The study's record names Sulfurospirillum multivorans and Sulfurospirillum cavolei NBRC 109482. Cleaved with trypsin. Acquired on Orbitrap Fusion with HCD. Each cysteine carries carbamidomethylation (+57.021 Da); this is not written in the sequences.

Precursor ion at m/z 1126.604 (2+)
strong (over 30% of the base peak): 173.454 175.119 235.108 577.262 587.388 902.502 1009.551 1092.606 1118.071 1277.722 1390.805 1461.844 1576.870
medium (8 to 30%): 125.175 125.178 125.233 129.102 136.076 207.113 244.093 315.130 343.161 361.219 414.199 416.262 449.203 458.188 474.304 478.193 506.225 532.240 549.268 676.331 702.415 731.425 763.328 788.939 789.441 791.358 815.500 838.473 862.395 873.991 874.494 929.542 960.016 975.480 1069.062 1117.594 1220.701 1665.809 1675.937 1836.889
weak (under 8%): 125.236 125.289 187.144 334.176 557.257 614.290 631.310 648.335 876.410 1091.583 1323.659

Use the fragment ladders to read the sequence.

The neutral mass of the precursor (m/z 1126.604, 2+) is 2251.193 Da.

We read the y series from the C-terminus, starting from water plus a proton (19.018):
y1 175.119: +156.101 = R
y3 361.219: +186.100 = a gap, perhaps S + V
y4 474.304: +113.085 = L/I
y5 587.388: +113.084 = L/I
y6 702.415: +115.027 = D
y7 815.500: +113.085 = L/I
y8 929.542: +114.042 = N
y9 1092.606: +163.064 = Y
y10 1220.701: +128.095 = K
y11 1277.722: +57.021 = G
y12 1390.805: +113.083 = L/I
y13 1461.844: +71.039 = A
y14 1576.870: +115.026 = D
y15 1675.937: +99.067 = V
Gap between the last y ion and the whole peptide (MH+): 576.26 = a gap (residues unknown)

Reading the b ions from the N-terminus, with a proton (1.007) as the start:
b2 235.108: +234.101 = a gap, perhaps A + Y, or F + S, or H + P
b3 334.176: +99.068 = V
b4 449.203: +115.027 = D
b5 506.225: +57.022 = G
b6 577.262: +71.037 = A
b7 676.331: +99.069 = V
b8 791.358: +115.027 = D
b9 862.395: +71.037 = A
b10 975.480: +113.085 = L/I
b ion 1323.659: +348.179 = a gap (residues unknown)
b ion 1665.809: +342.150 = a gap (residues unknown)

What the steps support is [gap 234.101]VDGAVDALGKYNLDLL[gap 186.100]R; they leave the rest open. L = Leu or Ile.

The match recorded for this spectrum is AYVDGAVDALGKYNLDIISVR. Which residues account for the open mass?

234.101 = AY (calculated 234.100)
186.100 = SV (calculated 186.100)
Whole peptide: calculated 2251.185 Da, measured 2251.193.

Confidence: 99%
What each peak is: 175.119 is y1; 361.219 is y3; 474.304 is y4; 587.388 is y5; 702.415 is y6; 815.500 is y7; 929.542 is y8; 1092.606 is y9; 1220.701 is y10; 1277.722 is y11; 1390.805 is y12; 1461.844 is y13; 731.425 is y13^2; 1576.870 is y14; 788.939 is y14^2; 1675.937 is y15; 838.473 is y15^2; 873.991 is y16^2; 902.502 is y17^2; 960.016 is y18^2; 1009.551 is y19^2; 235.108 is b2; 334.176 is b3; 449.203 is b4; 506.225 is b5; 577.262 is b6; 676.331 is b7; 791.358 is b8; 862.395 is b9; 975.480 is b10; 1323.659 is b13; 1665.809 is b16; 207.113 is a2; 549.268 is a6; 648.335 is a7; 1117.594 is precursor-H2O^2; 244.093 is int. DGA; 343.161 is int. NLD; 136.076 is imm Y; 789.441 is y14^2 13C; 874.494 is y16^2 13C